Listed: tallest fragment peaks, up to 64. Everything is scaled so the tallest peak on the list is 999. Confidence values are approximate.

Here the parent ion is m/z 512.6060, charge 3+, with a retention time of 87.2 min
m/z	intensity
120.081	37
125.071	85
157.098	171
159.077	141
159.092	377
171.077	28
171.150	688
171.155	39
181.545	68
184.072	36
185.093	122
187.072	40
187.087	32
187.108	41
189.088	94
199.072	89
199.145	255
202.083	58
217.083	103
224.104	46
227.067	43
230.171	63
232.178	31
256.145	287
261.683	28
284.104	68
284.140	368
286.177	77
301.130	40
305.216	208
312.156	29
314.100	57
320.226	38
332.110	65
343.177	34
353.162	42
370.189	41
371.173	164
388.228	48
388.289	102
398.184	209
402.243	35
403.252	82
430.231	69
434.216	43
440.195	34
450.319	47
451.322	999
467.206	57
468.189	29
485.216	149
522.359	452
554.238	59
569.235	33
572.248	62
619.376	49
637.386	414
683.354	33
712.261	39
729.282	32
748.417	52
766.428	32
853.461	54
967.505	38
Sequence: VVSPWNSEDAK(+304.21), 99%
Molecular formula: C62[13C]7H107N15[15N]2O22
Monoisotopic mass: 1534.7952 Da
Precursor error: +0.6 ppm
Matched intensity: 81%
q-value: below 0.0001
Organism: Mus musculus
Neutral mass: 1534.796 Da
Order not shown by the fragments: P4-W5
Marked peaks: 451.322 [y1] | 171.150 [a2] | 522.359 [y2] | 637.386 [y3] | 159.092 [Imm-W] | 284.140 [internal-PW] | 256.145 [internal-PW-CO] | 199.145 [b2] | 398.184 [internal-PWN] | 305.216 [intact tag] | 157.098 [internal-SP-CO] | 371.173 [internal-SPW] | 485.216 [internal-SPWN] | 159.077 [internal-DA-CO] | 185.093 [internal-SP] | 217.083 [internal-SE] | 189.088 [internal-SE-CO] | 199.072 [internal-SE-H2O] | 286.177 [b3] | 332.110 [internal-SED] | 202.083 [internal-NS] | 314.100 [internal-SED-H2O] | 853.461 [y5] | 748.417 [y4-H2O] | 619.376 [y3-H2O] | 353.162 [internal-SPW-H2O] | 187.108 [internal-VS] | 187.072 [internal-DA] | 301.130 [internal-WN] | 967.505 [y6] | 184.072 [internal-NS-H2O] | 683.354 [b6] | 766.428 [y4] | 729.282 [internal-PWNSED] | 261.683 [y2^2]

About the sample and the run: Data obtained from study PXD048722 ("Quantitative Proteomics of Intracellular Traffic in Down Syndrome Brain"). The sample under study is from Mus musculus. Conditions of this sample: strain: Ts65Dn x B6C3F1 offspring; material: cerebral cortex synaptic fraction; extract: Triton-insoluble synaptic fraction. Proteins were digested with trypsin. Run on Orbitrap Fusion.